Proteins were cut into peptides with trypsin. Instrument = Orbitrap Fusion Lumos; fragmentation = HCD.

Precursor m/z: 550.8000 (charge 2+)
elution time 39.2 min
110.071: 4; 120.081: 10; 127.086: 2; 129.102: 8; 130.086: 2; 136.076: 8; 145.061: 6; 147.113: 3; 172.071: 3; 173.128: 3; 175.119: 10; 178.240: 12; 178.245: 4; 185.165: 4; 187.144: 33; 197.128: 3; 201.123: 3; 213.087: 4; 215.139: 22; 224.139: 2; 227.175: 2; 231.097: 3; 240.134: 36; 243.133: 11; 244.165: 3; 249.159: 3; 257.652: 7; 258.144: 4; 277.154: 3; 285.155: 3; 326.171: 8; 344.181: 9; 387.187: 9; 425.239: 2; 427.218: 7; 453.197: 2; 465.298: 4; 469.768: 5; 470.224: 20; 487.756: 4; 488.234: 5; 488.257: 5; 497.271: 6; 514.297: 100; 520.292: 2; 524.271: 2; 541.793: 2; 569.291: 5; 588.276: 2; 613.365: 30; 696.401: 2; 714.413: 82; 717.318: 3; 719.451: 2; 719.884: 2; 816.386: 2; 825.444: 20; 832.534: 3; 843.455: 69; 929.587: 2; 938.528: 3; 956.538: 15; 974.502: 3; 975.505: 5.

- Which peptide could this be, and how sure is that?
  [+43.0058]-TLETVPLER (good, 90%)

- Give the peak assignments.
    514.297 y4
  714.413 y6
  843.455 y7
  240.134 b2-H2O
  613.365 y5
  215.139 internal-LE-CO
  470.224 b4-H2O
  825.444 y7-H2O
  956.538 y8
  243.133 internal-LE
  175.119 y1
  387.187 b3
  344.181 internal-LET
  326.171 internal-LET-H2O
  427.218 internal-ETVP
  257.652 y4^2
  145.061 b1
  497.271 y4-NH3
  488.234 b4
  569.291 b5-H2O
  469.768 y8-H2O^2
  213.087 internal-ET-H2O
  258.144 b2
  173.128 internal-TV-CO
  197.128 internal-VP
  231.097 internal-ET
  201.123 internal-TV
  938.528 y8-H2O
  541.793 p-H2O^2
  696.401 y6-H2O

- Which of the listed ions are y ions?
  y1, y4, y5, y6, y7 and y8.

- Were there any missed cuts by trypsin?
  It has none.

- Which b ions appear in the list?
  b1, b2, b3 and b4.

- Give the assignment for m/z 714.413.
  Peak at m/z 714.413, assigned y6: the last 6 residues (TVPLER), charge 1+.